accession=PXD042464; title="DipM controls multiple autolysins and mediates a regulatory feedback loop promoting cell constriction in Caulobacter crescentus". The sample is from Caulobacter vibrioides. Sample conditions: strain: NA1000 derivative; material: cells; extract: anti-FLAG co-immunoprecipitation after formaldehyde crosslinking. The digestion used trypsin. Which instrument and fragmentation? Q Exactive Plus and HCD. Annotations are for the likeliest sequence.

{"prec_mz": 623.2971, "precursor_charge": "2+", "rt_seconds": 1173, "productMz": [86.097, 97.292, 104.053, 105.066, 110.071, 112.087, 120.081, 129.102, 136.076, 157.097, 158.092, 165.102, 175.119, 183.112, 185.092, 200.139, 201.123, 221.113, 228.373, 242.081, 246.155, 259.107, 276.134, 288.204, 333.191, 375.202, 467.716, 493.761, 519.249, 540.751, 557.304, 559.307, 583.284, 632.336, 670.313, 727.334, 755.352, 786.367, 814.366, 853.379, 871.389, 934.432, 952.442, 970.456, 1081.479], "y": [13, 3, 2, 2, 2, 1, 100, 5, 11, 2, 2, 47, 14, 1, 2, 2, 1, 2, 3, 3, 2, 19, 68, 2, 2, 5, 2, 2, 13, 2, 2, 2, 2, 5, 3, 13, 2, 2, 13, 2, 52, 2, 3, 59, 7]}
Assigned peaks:
112.087 → immonium R-NH3
120.081 → immonium F
129.102 → int(VG-CO)
136.076 → immonium Y
157.097 → int(VG)
158.092 → y1-NH3
175.119 → y1
246.155 → y2
259.107 → b2-NH3
276.134 → b2
375.202 → b3
540.751 → y11-H2O++
583.284 → y5
670.313 → y6
727.334 → y7
814.366 → y8
853.379 → y9-H2O
871.389 → y9
952.442 → y10-H2O
970.456 → y10
1081.479 → y11-NH3
Suggested sequence: FQVGSGSSSYAR - near certain, 99%
Modifications: none | Calculated mass: 1244.5786 Da | Explained intensity: 76% | Protein: Chemoreceptor McpA (mcpA, Q00986)